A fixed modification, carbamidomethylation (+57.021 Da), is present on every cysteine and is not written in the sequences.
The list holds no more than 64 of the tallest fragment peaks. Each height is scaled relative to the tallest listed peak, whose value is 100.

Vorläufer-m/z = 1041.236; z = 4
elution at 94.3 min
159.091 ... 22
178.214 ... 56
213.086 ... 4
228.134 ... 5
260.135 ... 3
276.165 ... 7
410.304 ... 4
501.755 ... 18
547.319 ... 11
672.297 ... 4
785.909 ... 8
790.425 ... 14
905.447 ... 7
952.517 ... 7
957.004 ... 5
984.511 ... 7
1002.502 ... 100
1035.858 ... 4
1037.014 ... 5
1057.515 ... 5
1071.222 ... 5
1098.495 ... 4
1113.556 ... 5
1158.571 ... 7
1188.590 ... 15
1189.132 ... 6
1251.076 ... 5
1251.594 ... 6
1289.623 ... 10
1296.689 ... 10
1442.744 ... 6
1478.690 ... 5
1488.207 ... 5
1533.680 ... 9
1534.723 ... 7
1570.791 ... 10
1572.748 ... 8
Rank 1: AVGVMK[GG]SGHVFTIEPMICEGGWQDETWPDGWTAVTR [0.90]
Intensity explained: 59%
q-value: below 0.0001
Protein match: Methionine aminopeptidase 1 (METAP1, P53582)
Location: 314-349
Organism: Homo sapiens
Neutral mass: 4160.915 Da
Annotated peaks: immonium W at 159.091; internal-PD at 213.086; b3 at 228.134; y2 at 276.165; y9^2 at 501.755; y5 at 547.319; b14^2 at 785.909; y7 at 790.425; y8 at 905.447; y9 at 1002.502; y10 at 1188.590; b22^2 at 1251.076; y11 at 1289.623; b26-18^2 at 1478.690; y13 at 1533.680; b14 at 1570.791

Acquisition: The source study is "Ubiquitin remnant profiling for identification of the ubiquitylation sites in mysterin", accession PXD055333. The biological source of the sample is Homo sapiens. Conditions of this sample: strain: HEK293T; material: cells; genotype: mysterin RING finger mutant (H4014N) overexpression; extract: K-ε-GG ubiquitin remnant peptide enrichment. The enzyme used for digestion was trypsin. MS/MS on Orbitrap Fusion Lumos, fragmentation by HCD.